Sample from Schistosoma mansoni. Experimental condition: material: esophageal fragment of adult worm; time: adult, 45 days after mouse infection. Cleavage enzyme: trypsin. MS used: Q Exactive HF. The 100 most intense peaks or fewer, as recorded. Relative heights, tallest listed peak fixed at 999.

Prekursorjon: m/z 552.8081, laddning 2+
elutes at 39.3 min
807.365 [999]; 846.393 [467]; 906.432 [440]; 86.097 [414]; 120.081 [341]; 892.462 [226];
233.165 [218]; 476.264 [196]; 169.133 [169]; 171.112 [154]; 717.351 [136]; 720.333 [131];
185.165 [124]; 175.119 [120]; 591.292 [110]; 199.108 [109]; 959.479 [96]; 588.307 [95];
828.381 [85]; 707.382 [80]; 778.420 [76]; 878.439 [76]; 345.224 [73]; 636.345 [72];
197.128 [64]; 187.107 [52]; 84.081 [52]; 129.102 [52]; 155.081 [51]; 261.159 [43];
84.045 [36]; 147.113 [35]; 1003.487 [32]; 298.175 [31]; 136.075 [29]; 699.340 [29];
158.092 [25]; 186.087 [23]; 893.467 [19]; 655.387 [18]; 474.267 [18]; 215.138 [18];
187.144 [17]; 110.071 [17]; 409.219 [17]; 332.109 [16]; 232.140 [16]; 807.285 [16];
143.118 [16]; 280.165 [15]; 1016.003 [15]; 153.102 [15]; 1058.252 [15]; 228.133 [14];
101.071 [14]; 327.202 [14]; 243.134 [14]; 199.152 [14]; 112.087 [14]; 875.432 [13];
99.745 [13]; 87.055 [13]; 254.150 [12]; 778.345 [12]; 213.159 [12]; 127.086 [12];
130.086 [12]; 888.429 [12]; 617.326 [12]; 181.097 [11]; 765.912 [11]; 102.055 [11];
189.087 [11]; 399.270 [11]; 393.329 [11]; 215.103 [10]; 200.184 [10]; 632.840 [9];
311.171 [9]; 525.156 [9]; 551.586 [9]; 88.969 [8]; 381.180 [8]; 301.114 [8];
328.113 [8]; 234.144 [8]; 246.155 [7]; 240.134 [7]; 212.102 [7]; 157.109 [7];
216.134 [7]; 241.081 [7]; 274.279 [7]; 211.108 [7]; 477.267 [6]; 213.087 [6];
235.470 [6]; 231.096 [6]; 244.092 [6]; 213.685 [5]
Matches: {"LVNAANIYAR": "near certain, 99%"}
Modified residues: none; Formula: C49H81N15O14; Monoisotopic mass: 1103.6087 Da; Precursor mass error: -6.4 ppm; Matched intensity: 20%; Bonds covered: 7 of 9; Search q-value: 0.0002; From protein: Pre-mRNA processing protein prp39-related (A0A3Q0KT32); Taxon: Schistosoma mansoni; Measured neutral mass: 1103.602 Da; Residues the ladder does not order: L1-V2, N6-I7
Matched peaks:
86.097	L/I immonium
892.462	y(8)
185.165	a(2)
175.119	y(1)
707.382	y(6)
778.420	y(7)
636.345	y(5)
136.075	Y immonium
158.092	y(1)-NH3
893.467	y(8) isotope
409.219	y(3)
327.202	b(3)
112.087	R-NH3 immonium
875.432	y(8)-NH3
87.055	N immonium
213.159	b(2)
246.155	y(2)
157.109	y(1)-H2O
Probable co-eluting peptide: TPVSEDMLGR (2+, m/z 552.77): b(2) 199.108, y(2) 232.140, b(3) 298.175, y(3) 345.224, y(4) 476.264, y(5) 591.292, y(6) 720.333, y(7) 807.365, y(8) 906.432, y(9) 1003.487